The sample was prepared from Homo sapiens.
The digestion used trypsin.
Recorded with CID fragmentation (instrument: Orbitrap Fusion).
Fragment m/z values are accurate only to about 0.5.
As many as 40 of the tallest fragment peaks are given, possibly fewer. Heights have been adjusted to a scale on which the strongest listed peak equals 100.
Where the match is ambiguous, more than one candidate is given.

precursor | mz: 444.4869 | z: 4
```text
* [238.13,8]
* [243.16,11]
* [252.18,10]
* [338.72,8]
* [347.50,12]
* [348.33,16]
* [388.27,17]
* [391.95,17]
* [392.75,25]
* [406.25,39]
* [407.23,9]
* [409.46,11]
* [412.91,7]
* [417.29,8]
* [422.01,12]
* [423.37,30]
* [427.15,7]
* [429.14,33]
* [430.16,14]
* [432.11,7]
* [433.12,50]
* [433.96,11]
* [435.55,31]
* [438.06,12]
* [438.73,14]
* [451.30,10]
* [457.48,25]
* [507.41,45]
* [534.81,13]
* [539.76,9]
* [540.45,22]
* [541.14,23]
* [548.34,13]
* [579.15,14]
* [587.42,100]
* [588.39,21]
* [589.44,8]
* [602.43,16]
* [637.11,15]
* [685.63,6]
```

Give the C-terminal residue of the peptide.
K, that is, lysine.

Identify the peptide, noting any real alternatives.
[TMTpro]-TPVC[Carbamidomethyl]HQC[Carbamidomethyl]HK[TMTpro] (confident, 99%)

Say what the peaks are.
y6++ = 587.42, y5++ = 507.41, b1 = 406.25, y8+++ = 457.48, b3 = 602.43, y7++ = 637.11, y4++ = 438.73, y1 = 451.30, b1 13C = 407.23, y8++ = 685.63

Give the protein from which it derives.
PDZ and LIM domain protein 7 (PDLIM7, Q9NR12), residues 279 to 287.

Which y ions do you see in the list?
y1, y4, y5, y6, y7 and y8.